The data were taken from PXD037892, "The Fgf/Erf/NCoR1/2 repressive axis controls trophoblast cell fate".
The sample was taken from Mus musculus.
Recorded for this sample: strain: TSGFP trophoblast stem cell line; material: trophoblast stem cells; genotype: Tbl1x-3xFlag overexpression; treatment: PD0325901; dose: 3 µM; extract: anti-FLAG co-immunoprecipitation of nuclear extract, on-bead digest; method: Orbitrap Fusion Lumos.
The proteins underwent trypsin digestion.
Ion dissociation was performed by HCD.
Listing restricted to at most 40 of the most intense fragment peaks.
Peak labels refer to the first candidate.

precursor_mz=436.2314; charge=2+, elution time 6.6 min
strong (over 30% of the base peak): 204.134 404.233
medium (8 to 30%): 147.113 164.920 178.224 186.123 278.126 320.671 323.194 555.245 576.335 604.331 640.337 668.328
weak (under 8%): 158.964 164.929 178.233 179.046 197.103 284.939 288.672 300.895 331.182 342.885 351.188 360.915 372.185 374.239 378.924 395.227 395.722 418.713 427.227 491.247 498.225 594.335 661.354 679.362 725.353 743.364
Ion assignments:
y1 +K	147.113
y2 +G	204.134
y4 +GI	374.239
b3 +GRH	351.188
b4 +M[Oxidation]	498.225
b5 +G	555.245
b5^2+	278.126
b6 +I	668.328
b7 +G	725.353
y2-H2O	186.123
y6-CH4SO	594.335
b2-NH3	197.103
b5-CH4SO	491.247
b6-CH4SO	604.331
b7-CH4SO	661.354
a3	323.194
a6	640.337
precursor-CH4SO^2+	404.233
precursor-H2O^2+	427.227
Match: GRHM[Oxidation]GIGK (0.99)
Modifications: oxidation on M4
Elemental formula: C35H62N14O10S
Backbone bonds with an ion: 5 of 7
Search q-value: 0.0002
Source protein: Large ribosomal subunit protein eL19 (Rpl19, P84099)
Protein's organism: Mus musculus
Order not shown by the fragments: G1-H3